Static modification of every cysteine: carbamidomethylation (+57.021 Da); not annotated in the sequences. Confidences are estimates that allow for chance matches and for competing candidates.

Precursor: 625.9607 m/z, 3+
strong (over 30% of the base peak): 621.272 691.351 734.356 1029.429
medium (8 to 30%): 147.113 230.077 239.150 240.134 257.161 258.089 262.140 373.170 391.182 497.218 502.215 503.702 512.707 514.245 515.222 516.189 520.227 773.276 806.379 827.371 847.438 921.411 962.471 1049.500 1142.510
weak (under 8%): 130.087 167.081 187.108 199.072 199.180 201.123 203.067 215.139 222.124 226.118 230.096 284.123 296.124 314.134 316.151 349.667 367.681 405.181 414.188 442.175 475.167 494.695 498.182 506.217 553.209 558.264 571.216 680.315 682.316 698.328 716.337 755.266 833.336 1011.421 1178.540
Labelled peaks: 130.087 -> y1-NH3 | 147.113 -> y1 | 203.067 -> int(SD) | 215.139 -> int(IT) | 226.118 -> int(QP) | 230.096 -> int(PC-CO) | 239.150 -> b2-H2O | 240.134 -> b2-NH3 | 257.161 -> b2 | 258.089 -> int(PC) | 262.140 -> y2 | 296.124 -> int(PSE-H2O) | 314.134 -> int(PSE) | 316.151 -> int(SDI) | 349.667 -> b6^2 | 367.681 -> y6^2 | 373.170 -> y3-H2O | 391.182 -> y3 | 405.181 -> b7-H2O^2 | 414.188 -> b7^2 | 442.175 -> int(PCPS) | 475.167 -> int(TEED) | 497.218 -> b4-NH3 | 502.215 -> y4-H2O | 506.217 -> b9-H2O^2 | 514.245 -> b4 | 515.222 -> b9^2 | 516.189 -> int(PSESD) | 520.227 -> y4 | 571.216 -> int(PCPSE) | 621.272 -> y5 | 680.315 -> b6-H2O | 698.328 -> b6 | 734.356 -> y6 | 827.371 -> b7 | 847.438 -> y7 | 962.471 -> y8 | 1011.421 -> b9-H2O | 1029.429 -> b9 | 1049.500 -> y9 | 1142.510 -> b10 | 1178.540 -> y10
Putative IDs: {"KQPCPSESDIITEEDK": "99%"}
PTMs: only the fixed ones; Formula: C77H126N20O32S; Calculated monoisotopic mass: 1874.8568 Da; Protein: PC4 and SFRS1-interacting protein (PSIP1, O75475); Position in protein: 201-216; Species: Homo sapiens; Order not fixed by the main ion series: K1-Q2, P3-C4, P5-S6

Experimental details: In terms of species, the sample is from Homo sapiens. Recorded for this sample: material: peripheral blood mononuclear cell nuclear extract; treatment: none (nuclear proteome); extract: nuclear extract, FASP digest; method: label-free, SAX fractionation; fraction: SAX pH 4. Fragmentation by HCD.